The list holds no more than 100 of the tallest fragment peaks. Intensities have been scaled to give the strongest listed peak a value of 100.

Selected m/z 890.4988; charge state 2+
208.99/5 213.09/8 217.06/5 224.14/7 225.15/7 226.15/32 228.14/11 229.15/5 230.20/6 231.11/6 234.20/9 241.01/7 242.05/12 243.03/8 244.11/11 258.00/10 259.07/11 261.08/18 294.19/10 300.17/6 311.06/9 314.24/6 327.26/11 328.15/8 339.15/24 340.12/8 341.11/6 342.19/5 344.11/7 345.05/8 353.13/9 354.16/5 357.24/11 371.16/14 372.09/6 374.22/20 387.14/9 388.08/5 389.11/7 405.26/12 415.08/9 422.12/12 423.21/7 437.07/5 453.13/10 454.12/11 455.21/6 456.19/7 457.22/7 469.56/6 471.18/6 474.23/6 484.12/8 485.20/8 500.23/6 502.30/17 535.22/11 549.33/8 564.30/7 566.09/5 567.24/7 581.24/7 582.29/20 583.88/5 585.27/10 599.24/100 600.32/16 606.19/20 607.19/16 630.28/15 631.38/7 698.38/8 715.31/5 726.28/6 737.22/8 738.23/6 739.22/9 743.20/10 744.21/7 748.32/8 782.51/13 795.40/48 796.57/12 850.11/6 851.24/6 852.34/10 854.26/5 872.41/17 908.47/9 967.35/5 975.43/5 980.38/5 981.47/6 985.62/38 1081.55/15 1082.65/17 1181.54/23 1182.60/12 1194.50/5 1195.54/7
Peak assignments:
  599.24 y5
  795.40 y7
  985.62 b9
  1181.54 b11
  582.29 y5-NH3
  374.22 y3
  261.08 y2
  872.41 b8
  1082.65 b10
  502.30 y4
  600.32 y5 isotope
  630.28 b6
  371.16 b3
  796.57 y7 isotope
  1182.60 b11 isotope
  242.05 b2
  244.11 y2-NH3
  353.13 b3-H2O
  908.47 y8
  698.38 y6
  224.14 b2-H2O
  631.38 b6 isotope
  581.24 y5-H2O
  726.28 b7-NH3
  715.31 a7
Candidate: KLEGSDIEIPVPQLNK [99%]
Modified residues: none; Chemical formula: C79H134N20O26; Precursor error: +2.9 ppm; Share of listed intensity explained: 43%; Protein: SPbeta prophage-derived uncharacterized protein YopQ (yopQ, O34448)

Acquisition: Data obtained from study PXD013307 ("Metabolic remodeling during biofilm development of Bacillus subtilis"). organism=Bacillus subtilis subsp. subtilis NCIB 3610 = ATCC 6051 = DSM 10. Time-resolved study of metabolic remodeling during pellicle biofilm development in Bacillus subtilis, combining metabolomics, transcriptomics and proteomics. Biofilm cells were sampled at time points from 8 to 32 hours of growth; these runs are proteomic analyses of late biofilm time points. Conditions of this sample: strain: NCIB 3610; material: pellicle biofilm cells; time: 32 h. Cleaved with trypsin. Fragmentation method: HCD. Fragment m/z values are accurate only to about 0.5.